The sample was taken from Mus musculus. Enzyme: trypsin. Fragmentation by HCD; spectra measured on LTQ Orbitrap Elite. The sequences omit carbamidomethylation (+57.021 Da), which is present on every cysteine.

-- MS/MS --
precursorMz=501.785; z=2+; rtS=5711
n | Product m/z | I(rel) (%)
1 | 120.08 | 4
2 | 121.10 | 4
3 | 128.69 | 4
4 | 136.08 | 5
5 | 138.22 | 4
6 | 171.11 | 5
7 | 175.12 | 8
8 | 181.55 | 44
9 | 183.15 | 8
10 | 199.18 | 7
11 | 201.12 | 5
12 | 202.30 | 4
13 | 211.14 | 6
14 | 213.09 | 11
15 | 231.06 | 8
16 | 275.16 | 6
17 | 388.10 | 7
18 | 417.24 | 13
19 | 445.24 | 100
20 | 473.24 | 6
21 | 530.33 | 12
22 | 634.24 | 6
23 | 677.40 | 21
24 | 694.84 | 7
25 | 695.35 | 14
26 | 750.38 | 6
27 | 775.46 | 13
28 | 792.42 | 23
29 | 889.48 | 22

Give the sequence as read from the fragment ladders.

The neutral mass is 1001.555 Da for the 2+ precursor at m/z 501.785.

The y-ion series, read from the C-terminus, with a start of 19.018 (water plus a proton):
y1 175.12: +156.10 = R
y3 417.24: +242.12 = a gap (could be E + L/I, or K + N, or N + Q, in either order)
y4 530.33: +113.09 = L/I
y5 677.40: +147.07 = F
y6 792.42: +115.02 = D
y7 889.48: +97.06 = P
Subtracting the last y ion from MH+: 113.08 = L/I

b series, read from the N-terminus, starting from a proton (1.007):
b2 211.14: +210.13 = a gap (could be L/I + P, in either order)
b4 473.24: +262.10 = a gap (could be D + F, or M + M, in either order)

So far the sequence reads LPDFL(242.12 Da)R, with masses in place of the unread parts. L = Leu or Ile.

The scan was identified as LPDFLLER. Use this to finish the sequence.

Gap 242.12 -> LE (242.127)
Whole peptide: calculated 1001.555 Da, measured 1001.555.

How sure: 0.99
Marked peaks:
ion	m/z
F immonium	120.08
y1	175.12
a2	183.15
b2	211.14
int. PD	213.09
y3	417.24
y7²⁺	445.24
b4	473.24
y4	530.33
y5	677.40
y6	792.42
y7	889.48